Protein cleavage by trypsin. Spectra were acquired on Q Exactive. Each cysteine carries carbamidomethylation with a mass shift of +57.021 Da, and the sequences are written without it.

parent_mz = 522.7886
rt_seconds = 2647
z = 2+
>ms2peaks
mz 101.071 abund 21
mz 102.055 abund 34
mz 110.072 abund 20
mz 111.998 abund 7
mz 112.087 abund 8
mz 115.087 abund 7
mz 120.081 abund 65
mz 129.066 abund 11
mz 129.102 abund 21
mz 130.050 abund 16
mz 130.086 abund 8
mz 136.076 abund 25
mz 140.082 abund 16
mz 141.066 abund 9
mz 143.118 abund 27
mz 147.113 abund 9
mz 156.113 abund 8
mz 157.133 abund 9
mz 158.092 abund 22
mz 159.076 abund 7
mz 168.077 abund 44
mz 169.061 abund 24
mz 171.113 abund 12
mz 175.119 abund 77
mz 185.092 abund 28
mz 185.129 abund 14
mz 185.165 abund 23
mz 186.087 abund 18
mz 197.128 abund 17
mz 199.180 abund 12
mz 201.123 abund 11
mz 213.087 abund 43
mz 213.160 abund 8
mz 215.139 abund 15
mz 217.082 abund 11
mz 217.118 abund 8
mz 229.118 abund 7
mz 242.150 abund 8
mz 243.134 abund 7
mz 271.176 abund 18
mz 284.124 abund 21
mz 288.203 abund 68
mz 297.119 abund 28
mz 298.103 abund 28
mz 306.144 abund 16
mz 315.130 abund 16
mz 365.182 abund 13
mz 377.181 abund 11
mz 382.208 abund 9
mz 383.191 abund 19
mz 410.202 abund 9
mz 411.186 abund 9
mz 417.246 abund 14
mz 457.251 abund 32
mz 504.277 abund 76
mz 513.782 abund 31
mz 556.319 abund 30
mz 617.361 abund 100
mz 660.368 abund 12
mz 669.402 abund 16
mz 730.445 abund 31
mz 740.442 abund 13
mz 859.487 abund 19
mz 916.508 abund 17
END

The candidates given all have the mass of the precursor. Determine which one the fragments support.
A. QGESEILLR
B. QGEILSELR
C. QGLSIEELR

Choice B (QGEILSELR). Matched b and y ions stand at 7 for A, 10 for B and 6 for C.

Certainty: 99%
Annotation: y1 = 175.12, y2 = 288.20, y3 = 417.25, y4 = 504.28, y5 = 617.36, y6 = 730.45, y7 = 859.49, y8 = 916.51, b2 = 186.09, b3 = 315.13, y2-NH3 = 271.18, b2-H2O = 168.08, b2-NH3 = 169.06, b3-H2O = 297.12, b3-NH3 = 298.10, b4-H2O = 410.20, b4-NH3 = 411.19, a1 = 101.07, a2 = 158.09, p-H2O^2+ = 513.78, internal-LS = 201.12, internal-EI-CO = 215.14, internal-SE = 217.08, internal-EI = 243.13, imm E = 102.06, imm R-NH3 = 112.09